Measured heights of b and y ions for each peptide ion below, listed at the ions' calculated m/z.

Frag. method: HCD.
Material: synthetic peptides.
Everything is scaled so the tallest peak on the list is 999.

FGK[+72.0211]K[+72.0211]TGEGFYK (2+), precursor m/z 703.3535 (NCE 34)
147.113 = 277 "y1"
205.097 = 84 "b2"
310.176 = 391 "y2"
405.213 = 717 "b3"
457.245 = 92 "y3"
501.251 = 32 "y8^2"
514.266 = 333 "y4"
601.309 = 125 "y9^2"
605.329 = 70 "b4"
629.819 = 21 "y10^2"
643.309 = 87 "y5"
700.330 = 508 "y6"
801.378 = 999 "y7"
892.441 = 27 "b7"
949.463 = 31 "b8"
1001.494 = 811 "y8"
1096.531 = 20 "b9"
1201.610 = 122 "y9"
1258.631 = 216 "y10"

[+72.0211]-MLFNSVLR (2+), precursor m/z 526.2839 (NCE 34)
175.119 = 215 "y1"
204.069 = 164 "b1"
288.203 = 85 "y2"
317.153 = 236 "b2"
387.271 = 58 "y3"
464.221 = 36 "b3"
474.303 = 239 "y4"
588.346 = 739 "y5"
735.415 = 999 "y6"
848.499 = 294 "y7"

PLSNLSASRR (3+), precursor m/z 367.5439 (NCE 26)
175.119 = 60 "y1"
211.144 = 50 "b2"
288.664 = 20 "y5^2"
345.206 = 40 "y6^2"
402.228 = 80 "y7^2"
412.219 = 10 "b4"
445.744 = 999 "y8^2"
489.289 = 10 "y4"
502.286 = 919 "y9^2"
576.321 = 30 "y5"

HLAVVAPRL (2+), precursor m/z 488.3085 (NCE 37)
251.150 = 490 "b2"
322.187 = 60 "b3"
385.256 = 70 "y3"
421.256 = 30 "b4"
422.761 = 10 "b8^2"
456.293 = 80 "y4"
555.361 = 140 "y5"
654.430 = 160 "y6"
725.467 = 999 "y7"
838.551 = 380 "y8"

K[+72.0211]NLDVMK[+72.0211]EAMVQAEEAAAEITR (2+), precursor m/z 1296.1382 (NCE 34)
175.119 = 390 "y1"
276.167 = 165 "y2"
315.166 = 873 "b2"
389.251 = 228 "y3"
428.250 = 543 "b3"
518.293 = 211 "y4"
543.277 = 710 "b4"
589.330 = 306 "y5"
642.346 = 304 "b5"
660.367 = 232 "y6"
731.405 = 460 "y7"
773.386 = 111 "b6"
860.447 = 343 "y8"
989.490 = 364 "y9"
1060.527 = 681 "y10"
1102.545 = 113 "b8"
1173.582 = 167 "b9"
1188.585 = 999 "y11"
1287.654 = 880 "y12"
1418.694 = 665 "y13"
1489.732 = 795 "y14"
1618.774 = 557 "y15"
1818.890 = 410 "y16"
1949.931 = 359 "y17"

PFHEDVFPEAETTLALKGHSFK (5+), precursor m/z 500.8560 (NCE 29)
147.113 = 330 "y1"
245.128 = 90 "b2"
294.181 = 150 "y2"
313.632 = 240 "b5^2"
352.198 = 90 "y6^2"
363.166 = 150 "b6^2"
381.213 = 190 "y3"
382.187 = 60 "b3"
408.740 = 170 "y7^2"
436.701 = 290 "b7^2"
444.259 = 490 "y8^2"
485.227 = 140 "b8^2"
500.801 = 999 "y9^2"
511.230 = 90 "b4"
518.272 = 60 "y4"
543.626 = 170 "y15^3"
549.748 = 230 "b9^2"
551.324 = 340 "y10^2"
575.294 = 450 "y5"
585.267 = 80 "b10^2"
601.848 = 579 "y11^2"
626.257 = 380 "b5"
666.370 = 240 "y12^2"
701.888 = 390 "y13^2"
703.389 = 320 "y6"
725.325 = 999 "b6"
766.409 = 100 "y14^2"
814.936 = 50 "y15^2"
816.473 = 210 "y7"
872.394 = 929 "b7"
887.510 = 320 "y8"
1000.594 = 90 "y9"